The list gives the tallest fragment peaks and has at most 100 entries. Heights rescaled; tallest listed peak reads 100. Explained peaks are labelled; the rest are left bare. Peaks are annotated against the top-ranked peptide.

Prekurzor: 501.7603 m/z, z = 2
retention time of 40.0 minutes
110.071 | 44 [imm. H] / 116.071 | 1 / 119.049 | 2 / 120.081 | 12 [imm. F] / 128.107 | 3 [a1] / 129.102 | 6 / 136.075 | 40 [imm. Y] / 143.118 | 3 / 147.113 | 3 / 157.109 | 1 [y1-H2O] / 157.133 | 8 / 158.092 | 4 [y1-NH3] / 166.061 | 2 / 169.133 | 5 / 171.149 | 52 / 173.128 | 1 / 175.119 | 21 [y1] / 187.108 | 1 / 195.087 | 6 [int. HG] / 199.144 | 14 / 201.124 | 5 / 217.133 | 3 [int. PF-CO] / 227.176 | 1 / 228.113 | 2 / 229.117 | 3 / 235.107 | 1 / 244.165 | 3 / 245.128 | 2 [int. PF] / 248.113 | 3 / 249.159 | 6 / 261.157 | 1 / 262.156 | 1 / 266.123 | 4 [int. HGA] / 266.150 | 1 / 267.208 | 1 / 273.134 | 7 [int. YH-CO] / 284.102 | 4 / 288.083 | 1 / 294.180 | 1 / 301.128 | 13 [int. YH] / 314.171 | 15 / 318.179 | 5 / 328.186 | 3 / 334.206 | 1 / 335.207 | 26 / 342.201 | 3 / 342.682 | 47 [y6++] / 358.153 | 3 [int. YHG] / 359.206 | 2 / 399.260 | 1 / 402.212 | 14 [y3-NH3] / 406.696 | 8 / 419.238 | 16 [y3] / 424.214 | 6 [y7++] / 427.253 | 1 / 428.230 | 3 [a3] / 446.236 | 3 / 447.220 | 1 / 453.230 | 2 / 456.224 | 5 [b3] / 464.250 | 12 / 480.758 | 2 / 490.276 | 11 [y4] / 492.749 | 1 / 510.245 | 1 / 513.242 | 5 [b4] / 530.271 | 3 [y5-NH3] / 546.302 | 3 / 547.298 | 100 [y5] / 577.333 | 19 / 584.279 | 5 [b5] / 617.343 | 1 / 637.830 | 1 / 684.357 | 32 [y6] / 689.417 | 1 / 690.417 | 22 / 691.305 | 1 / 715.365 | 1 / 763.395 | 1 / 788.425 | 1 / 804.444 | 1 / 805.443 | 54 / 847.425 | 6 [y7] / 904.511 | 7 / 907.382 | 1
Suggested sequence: [Acetyl]-LYHGAPFR (confidence 99%)
Modifications: acetylation on the N-terminus
Formula: C48H67N13O11
Monoisotopic mass: 1001.5083 Da
Intensity explained: 55%
Bonds covered: 6 of 7
Source protein: Guanidino acid hydrolase, mitochondrial (AGMAT, Q9BSE5)
Measured neutral mass: 1001.506 Da
Order not fixed by the main ion series: P6-F7

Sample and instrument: This sample is of Homo sapiens origin. The sample was digested using trypsin. Acquired with HCD fragmentation.